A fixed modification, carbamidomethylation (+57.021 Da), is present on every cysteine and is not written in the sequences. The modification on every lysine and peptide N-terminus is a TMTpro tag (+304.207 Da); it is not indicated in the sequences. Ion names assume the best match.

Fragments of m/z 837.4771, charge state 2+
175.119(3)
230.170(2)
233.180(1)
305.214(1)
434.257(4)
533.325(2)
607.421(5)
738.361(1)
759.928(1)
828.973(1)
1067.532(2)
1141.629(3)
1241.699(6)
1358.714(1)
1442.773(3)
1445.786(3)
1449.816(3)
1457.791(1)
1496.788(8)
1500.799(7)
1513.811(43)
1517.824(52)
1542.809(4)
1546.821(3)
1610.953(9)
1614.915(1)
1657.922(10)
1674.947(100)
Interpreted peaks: 607.421 y2 | 434.257 b1 | 175.119 y1 | 1141.629 y6 | 1067.532 b6 | 533.325 b2 | 305.214 whole tag
Best candidate: EVYQNEKR [fairly confident]
Mods: only the fixed ones; Formula: C61[13C]14H122N16[15N]4O22; Theoretical neutral mass: 1672.9394 Da; Mass error: +0.2 ppm; Intensity explained: 8%; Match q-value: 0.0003; From protein: NAD(P) transhydrogenase, mitochondrial (LOC103052898, A0A9F2NHG5); Protein positions: 60-67; Species: Python bivittatus; Precursor neutral mass: 1672.940 Da; Residues whose order the peaks leave open: Y3-E6

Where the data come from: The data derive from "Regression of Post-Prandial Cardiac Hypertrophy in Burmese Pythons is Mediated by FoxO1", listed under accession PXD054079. organism=Python bivittatus. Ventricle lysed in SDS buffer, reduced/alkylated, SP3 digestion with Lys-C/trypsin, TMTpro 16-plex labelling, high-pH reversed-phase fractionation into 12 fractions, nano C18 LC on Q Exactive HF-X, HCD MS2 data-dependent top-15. Conditions of this sample: material: heart ventricle tissue; mixed: pooled feeding timepoints (TMT multiplex). Protein cleavage by trypsin. MS used: Q Exactive HF-X. Multiply charged fragments may be listed at their singly charged m/z, since the data were charge-deconvoluted.